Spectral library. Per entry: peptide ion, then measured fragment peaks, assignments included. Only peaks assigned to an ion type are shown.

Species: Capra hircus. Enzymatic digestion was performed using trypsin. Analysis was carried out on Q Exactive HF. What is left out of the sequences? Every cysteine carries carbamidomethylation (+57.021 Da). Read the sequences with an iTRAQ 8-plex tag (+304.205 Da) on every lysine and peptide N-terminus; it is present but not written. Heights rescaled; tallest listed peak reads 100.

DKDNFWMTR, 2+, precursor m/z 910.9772
112.087 10 R-NH3 immonium
158.093 8 y1-NH3
159.092 21 W immonium
175.119 55 y1
259.140 13 y2-NH3
276.167 14 y2
305.209 8 whole tag
390.179 10 y3-NH3
407.205 8 y3
420.235 45 b1
448.199 6 internal-NFW
541.303 11 b4 2+
576.262 6 y4-NH3
593.284 17 y4
614.838 17 b5 2+
701.375 12 y8 2+
707.884 8 b6 2+
740.342 11 y5
837.371 12 y6-NH3
854.396 100 y6
901.979 7 prec-H2O 2+
952.417 8 y7-NH3
969.425 14 y7
1228.656 7 b5
1401.713 22 y8
Certainty: 99%

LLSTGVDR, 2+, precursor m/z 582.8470
112.087 9 R-NH3 immonium
129.102 3 internal-GV-CO
157.097 5 internal-GV
158.092 15 y1-NH3
175.119 100 y1
201.123 2 internal-LS
228.098 6 internal-STG-H2O
246.110 3 internal-STG
258.145 3 internal-TGV
273.120 20 y2-NH3
290.147 6 y2
345.179 4 internal-STGV
359.193 3 internal-LSTG
372.186 3 y3-NH3
373.170 4 internal-TGVD
389.214 2 y3
390.298 9 a1
418.293 51 b1
429.211 5 y4-NH3
446.236 13 y4
503.384 2 a2
529.273 3 y5-H2O
530.257 5 y5-NH3
531.379 13 b2
547.284 13 y5
600.403 5 b3-H2O
616.302 3 y6-H2O
618.413 4 b3
634.315 36 y6
701.447 3 b4-H2O
729.395 5 y7-H2O
730.373 3 y7-NH3
747.399 51 y7
758.465 4 b5-H2O
776.474 10 b5
990.579 4 b7
Certainty: 99%

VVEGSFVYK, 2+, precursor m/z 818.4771
136.076 14 Y immonium
229.118 3 internal-VE
235.108 2 internal-SF
274.119 2 internal-GSF-H2O
292.129 3 internal-GSF
305.209 26 whole tag
376.282 21 a1
391.196 2 internal-GSFV
404.277 100 b1
421.173 3 internal-EGSF
451.314 30 y1
475.352 7 a2
503.346 30 b2
604.392 4 a3
614.378 26 y2
632.388 20 b3
689.411 9 b4
713.448 8 y3
748.446 5 a5
758.429 14 b5-H2O
776.442 18 b5
860.514 5 y4
895.521 12 a6
905.501 13 b6-H2O
923.510 23 b6
947.532 2 y5
1004.572 7 y6
1022.578 15 b7
1115.585 2 y7-H2O
1133.616 6 y7
1185.645 4 b8
1232.683 8 y8
Certainty: 99%

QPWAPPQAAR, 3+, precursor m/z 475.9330
101.071 23 Q immonium
112.087 7 R-NH3 immonium
158.093 12 y1-NH3
159.090 27 W immonium
175.119 55 y1
229.130 12 y2-NH3
246.156 6 y2
271.656 20 y5 2+
297.156 15 internal-PQA
317.193 11 y3
320.183 17 y6 2+
368.191 6 internal-PQAA
394.212 10 internal-APPQ
428.221 7 y4-NH3
445.252 13 y4
465.247 13 internal-PPQAA
525.280 8 y5-NH3
542.306 70 y5
622.333 19 y6-NH3
639.358 100 y6
710.394 46 y7
716.405 10 b3
896.471 8 y8
Certainty: 99%

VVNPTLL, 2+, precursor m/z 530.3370
132.102 5 y1
171.113 17 internal-PT-CO
181.097 30 internal-PT-H2O
199.109 5 internal-PT
214.119 7 internal-VN
245.186 12 y2
376.284 13 a1
404.277 100 b1
475.352 6 a2
503.346 48 b2
589.389 6 a3
617.389 84 b3
714.441 3 b4
797.475 10 b5-H2O
Certainty: 98%